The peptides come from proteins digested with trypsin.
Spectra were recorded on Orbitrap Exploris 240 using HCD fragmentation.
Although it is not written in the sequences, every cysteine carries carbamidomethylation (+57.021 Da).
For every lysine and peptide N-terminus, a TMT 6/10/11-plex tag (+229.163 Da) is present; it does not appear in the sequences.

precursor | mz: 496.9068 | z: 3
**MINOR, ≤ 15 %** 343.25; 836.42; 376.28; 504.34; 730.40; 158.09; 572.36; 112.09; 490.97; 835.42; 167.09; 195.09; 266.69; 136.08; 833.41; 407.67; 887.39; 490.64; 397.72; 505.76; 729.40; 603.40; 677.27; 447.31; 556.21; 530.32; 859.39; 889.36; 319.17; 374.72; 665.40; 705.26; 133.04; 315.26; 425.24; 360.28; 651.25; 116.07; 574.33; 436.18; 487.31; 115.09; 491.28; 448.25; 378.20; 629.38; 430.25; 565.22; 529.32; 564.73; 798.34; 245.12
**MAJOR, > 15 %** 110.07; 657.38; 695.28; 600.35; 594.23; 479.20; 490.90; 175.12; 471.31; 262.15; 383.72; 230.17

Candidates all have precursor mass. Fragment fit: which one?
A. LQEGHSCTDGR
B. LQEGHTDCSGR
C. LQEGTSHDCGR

(B)
A count of matched b and y ions gives 8 for A, 13 for B and 6 for C.

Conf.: 98%
Peak labels: 110.07 (imm. H), 657.38 (b4), 695.28 (y6), 600.35 (b3), 594.23 (y5), 479.20 (y4), 490.90 (prec-H2O 3+), 175.12 (y1), 471.31 (b2), 230.17 (intact tag), 343.25 (b1), 158.09 (y1-NH3), 572.36 (a3), 112.09 (imm. R-NH3), 167.09 (int(GH-CO)), 195.09 (int(GH)), 407.67 (y7-H2O 2+), 397.72 (b5 2+), 505.76 (b7 2+), 677.27 (y6-H2O), 889.36 (y8), 319.17 (y3), 133.04 (imm. C(cam)), 315.26 (a1), 436.18 (y8-H2O 2+), 448.25 (b6 2+), 629.38 (a4), 565.22 (y10-NH3 2+), 564.73 (y10-H2O 2+)